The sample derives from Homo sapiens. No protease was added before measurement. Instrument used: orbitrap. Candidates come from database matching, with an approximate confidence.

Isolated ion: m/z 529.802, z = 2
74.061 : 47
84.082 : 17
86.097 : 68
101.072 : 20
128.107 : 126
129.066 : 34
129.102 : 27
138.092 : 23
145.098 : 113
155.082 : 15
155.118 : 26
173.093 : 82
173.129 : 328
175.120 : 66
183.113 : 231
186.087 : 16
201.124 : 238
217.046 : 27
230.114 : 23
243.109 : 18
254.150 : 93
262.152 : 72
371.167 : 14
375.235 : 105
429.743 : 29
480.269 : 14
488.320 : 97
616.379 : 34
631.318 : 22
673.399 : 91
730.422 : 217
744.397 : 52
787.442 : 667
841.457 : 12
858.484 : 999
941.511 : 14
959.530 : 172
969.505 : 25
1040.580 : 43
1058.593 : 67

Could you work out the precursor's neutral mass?
From (m/z − 1.00728) × 2 we get 1057.589 Da.

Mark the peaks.
175.120 y1 +R, 262.152 y2 +S, 375.235 y3 +L, 488.320 y4 +I, 616.379 y5 +Q, 673.399 y6 +G, 730.422 y7 +G, 787.442 y8 +G, 858.484 y9 +A, 429.743 y9^2+, 959.530 y10 +T, 480.269 y10^2+, 201.124 b2 +VT, 841.457 y9-NH3, 941.511 y10-H2O, 183.113 b2-H2O, 254.150 b3-H2O, 173.129 a2, 1058.593 p, 129.066 internal-AG, 145.098 internal-TA-CO, 155.082 internal-TA-H2O, 173.093 internal-TA, 186.087 internal-GQ, 230.114 internal-TAG, 243.109 internal-GGQ, 74.061 imm T, 86.097 imm L/I, 101.072 imm Q

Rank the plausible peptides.
VTAGGGQILSR 99%

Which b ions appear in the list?
b2.

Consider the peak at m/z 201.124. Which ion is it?
The ion observed at m/z 201.124 is b2. It represents the first 2 residues (VT), charge 1+.

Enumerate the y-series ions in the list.
y1, y2, y3, y4, y5, y6, y7, y8, y9 and y10.

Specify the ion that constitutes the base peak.
The peak at m/z 858.484 comes from y9, that is, the last 9 residues (AGGGQILSR), charge 1+.